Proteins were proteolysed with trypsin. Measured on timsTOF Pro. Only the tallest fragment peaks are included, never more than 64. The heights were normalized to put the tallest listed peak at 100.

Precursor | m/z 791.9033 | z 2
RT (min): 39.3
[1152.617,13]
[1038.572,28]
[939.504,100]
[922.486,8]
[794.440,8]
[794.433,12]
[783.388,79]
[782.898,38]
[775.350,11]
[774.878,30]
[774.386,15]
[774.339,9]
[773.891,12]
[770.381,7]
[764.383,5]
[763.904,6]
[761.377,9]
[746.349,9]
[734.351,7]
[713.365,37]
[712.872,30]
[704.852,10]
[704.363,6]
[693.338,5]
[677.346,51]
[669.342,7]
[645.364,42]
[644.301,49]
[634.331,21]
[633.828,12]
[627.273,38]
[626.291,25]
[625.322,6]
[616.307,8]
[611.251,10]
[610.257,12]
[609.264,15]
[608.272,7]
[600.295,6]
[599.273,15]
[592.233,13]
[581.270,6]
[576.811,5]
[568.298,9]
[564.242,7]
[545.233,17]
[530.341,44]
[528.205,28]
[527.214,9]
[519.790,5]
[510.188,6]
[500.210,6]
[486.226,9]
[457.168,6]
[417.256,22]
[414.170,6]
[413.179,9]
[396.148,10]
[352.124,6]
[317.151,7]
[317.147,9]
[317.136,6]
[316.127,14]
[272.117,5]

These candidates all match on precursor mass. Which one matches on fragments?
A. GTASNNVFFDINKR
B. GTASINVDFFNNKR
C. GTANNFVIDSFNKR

Option A: GTASNNVFFDINKR.

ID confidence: 99%
Fragment ions: [(939.50, "y7"), (783.39, "precursor-NH3++"), (677.35, "y11++"), (644.30, "b7"), (530.34, "y4"), (645.36, "y5"), (627.27, "b7-NH3"), (782.90, "precursor-H2O++"), (712.87, "y12++"), (528.21, "b6-NH3"), (1038.57, "y8"), (626.29, "b7-H2O"), (417.26, "y3"), (545.23, "b6"), (316.13, "SNN internal"), (1152.62, "y9"), (633.83, "y10++"), (704.85, "b13++"), (774.34, "b8-NH3"), (317.15, "b4"), (568.30, "y9-NH3++"), (413.18, "b5-H2O"), (922.49, "y7-NH3"), (616.31, "a7"), (625.32, "y10-NH3++"), (519.79, "y8++"), (576.81, "y9++")]